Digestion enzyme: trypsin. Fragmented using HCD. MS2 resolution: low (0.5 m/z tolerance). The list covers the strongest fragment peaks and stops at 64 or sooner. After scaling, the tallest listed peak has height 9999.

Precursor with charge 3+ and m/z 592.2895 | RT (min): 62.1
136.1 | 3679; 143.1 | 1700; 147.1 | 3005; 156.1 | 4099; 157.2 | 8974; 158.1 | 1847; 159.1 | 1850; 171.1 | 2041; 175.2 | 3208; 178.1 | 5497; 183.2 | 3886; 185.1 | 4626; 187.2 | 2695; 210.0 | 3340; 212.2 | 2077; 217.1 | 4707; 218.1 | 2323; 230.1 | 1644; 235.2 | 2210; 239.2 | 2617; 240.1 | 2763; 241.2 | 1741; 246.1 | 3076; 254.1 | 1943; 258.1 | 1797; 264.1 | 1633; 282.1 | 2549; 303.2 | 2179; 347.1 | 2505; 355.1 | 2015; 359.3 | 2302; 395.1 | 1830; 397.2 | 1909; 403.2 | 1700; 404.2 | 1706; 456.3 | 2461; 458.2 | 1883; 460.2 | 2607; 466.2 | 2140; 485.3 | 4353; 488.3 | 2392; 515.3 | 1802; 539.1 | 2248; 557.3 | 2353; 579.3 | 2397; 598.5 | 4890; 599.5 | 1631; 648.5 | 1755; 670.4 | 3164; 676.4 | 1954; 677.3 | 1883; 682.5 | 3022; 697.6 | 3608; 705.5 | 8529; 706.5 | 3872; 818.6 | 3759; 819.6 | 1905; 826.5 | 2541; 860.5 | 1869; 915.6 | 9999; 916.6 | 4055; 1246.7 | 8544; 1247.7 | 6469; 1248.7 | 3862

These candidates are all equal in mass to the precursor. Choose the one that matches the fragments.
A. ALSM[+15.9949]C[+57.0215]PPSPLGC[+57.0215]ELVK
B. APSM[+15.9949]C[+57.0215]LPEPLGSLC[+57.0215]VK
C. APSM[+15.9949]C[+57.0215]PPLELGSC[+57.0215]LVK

Candidate A. How many b and y ions does each candidate match? 14 for A, 5 for B and 5 for C.

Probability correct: 99%
Matched peaks: [(147.1, "y1"), (157.2, "a2"), (185.1, "b2"), (246.1, "y2"), (254.1, "b3-H2O"), (359.3, "y3"), (458.2, "y8++"), (488.3, "y4"), (579.3, "b5"), (648.5, "y5"), (676.4, "b6"), (705.5, "y6"), (706.5, "y6 isotope"), (818.6, "y7"), (819.6, "y7 isotope"), (860.5, "b8"), (915.6, "y8"), (916.6, "y8 isotope")]